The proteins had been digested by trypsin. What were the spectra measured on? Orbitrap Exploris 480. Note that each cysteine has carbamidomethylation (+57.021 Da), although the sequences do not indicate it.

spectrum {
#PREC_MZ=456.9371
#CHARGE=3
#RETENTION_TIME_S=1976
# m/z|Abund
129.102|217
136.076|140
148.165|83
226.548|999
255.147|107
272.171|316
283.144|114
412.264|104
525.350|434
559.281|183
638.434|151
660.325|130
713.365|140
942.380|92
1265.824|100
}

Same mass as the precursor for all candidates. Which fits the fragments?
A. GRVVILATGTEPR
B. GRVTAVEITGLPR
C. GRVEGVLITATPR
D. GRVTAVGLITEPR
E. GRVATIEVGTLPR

Option: A; peptide: GRVVILATGTEPR. The matched b and y ions number 6 for A, 1 for B, 1 for C, 1 for D and 1 for E.

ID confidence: high
Peak assignments: 255.147 y2-NH3, 272.171 y2, 412.264 b4, 525.350 b5, 559.281 y5, 638.434 b6, 660.325 y6, 713.365 y7-H2O